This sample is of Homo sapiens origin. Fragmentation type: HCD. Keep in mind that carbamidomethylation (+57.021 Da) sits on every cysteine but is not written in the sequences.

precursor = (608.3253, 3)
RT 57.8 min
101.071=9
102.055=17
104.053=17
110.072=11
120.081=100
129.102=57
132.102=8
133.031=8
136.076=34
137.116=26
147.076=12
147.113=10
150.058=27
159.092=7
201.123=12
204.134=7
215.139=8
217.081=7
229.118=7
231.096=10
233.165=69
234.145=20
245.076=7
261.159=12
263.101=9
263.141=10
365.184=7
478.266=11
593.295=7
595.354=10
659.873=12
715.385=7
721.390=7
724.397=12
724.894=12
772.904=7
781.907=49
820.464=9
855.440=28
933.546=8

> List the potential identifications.
LFDEEGAKIVKDLMSK
Match confidence: 99%

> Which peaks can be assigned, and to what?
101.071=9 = ?
102.055=17 = imm. E
104.053=17 = imm. M
110.072=11 = ?
120.081=100 = imm. F
129.102=57 = y1-H2O
132.102=8 = ?
133.031=8 = ?
136.076=34 = ?
137.116=26 = ?
147.076=12 = ?
147.113=10 = y1
150.058=27 = ?
159.092=7 = ?
201.123=12 = internal DL-CO
204.134=7 = ?
215.139=8 = ?
217.081=7 = internal DE-CO
229.118=7 = internal DL
231.096=10 = ?
233.165=69 = a2
234.145=20 = y2
245.076=7 = internal DE
261.159=12 = b2
263.101=9 = internal FD
263.141=10 = ?
365.184=7 = y3
478.266=11 = y4
593.295=7 = y5
595.354=10 = y11 2+
659.873=12 = y12 2+
715.385=7 = y13-H2O 2+
721.390=7 = y6
724.397=12 = y13 2+
724.894=12 = y13 2+ M+1
772.904=7 = y14-H2O 2+
781.907=49 = y14 2+
820.464=9 = y7
855.440=28 = y15 2+
933.546=8 = y8

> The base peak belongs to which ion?
The annotation at m/z 120.081 is imm. F, which stands for the immonium ion of phenylalanine.